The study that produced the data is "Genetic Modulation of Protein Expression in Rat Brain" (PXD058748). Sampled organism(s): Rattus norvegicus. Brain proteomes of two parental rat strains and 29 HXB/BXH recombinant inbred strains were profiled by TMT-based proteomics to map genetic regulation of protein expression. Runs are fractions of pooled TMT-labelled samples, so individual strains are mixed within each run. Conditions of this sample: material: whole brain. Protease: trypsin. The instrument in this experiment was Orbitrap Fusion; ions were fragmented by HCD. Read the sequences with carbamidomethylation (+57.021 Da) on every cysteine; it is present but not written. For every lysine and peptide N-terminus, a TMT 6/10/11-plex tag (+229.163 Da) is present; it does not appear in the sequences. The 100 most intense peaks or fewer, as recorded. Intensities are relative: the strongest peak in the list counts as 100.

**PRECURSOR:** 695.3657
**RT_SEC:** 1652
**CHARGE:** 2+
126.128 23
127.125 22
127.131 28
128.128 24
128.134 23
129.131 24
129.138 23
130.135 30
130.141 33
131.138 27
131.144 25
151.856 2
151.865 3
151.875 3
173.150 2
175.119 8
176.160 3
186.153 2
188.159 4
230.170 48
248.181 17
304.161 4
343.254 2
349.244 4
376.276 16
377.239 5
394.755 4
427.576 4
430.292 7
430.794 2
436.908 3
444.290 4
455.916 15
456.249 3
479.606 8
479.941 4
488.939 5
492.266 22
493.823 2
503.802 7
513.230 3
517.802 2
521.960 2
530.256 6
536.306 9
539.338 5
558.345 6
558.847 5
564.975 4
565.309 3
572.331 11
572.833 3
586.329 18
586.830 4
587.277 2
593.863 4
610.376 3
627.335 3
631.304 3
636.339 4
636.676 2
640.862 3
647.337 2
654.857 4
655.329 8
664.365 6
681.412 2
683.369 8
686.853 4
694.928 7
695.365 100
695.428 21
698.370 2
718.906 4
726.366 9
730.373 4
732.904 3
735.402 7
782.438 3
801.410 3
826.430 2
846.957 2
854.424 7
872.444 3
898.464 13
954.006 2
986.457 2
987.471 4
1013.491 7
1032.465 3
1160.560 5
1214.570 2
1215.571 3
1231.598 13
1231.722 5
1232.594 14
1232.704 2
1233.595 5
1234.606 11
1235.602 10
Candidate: FDYAQCK 99%
Modifications: only the fixed ones | Elemental formula: C57[13C]8H98N12[15N]2O17S | Theoretical neutral mass: 1388.7164 Da | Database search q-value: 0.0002 | Neutral mass: 1388.717 Da
Ions assigned: 695.365 is parent^2+, 230.170 is whole tag, 130.141 is tag reporter, 130.135 is tag reporter, 127.131 is tag reporter, 131.138 is tag reporter, 131.144 is tag reporter, 129.131 is tag reporter, 128.128 is tag reporter, 128.134 is tag reporter, 129.138 is tag reporter, 126.128 is tag reporter, 127.125 is tag reporter, 492.266 is b2, 376.276 is y1, 898.464 is y5, 726.366 is b4, 536.306 is y2, 655.329 is b3, 735.402 is y4, 1013.491 is y6, 854.424 is b5, 664.365 is y3, 377.239 is b1, 349.244 is a1, 686.853 is parent-NH3^2+, 627.335 is a3, 826.430 is a5, 698.370 is a4, 647.337 is y3-NH3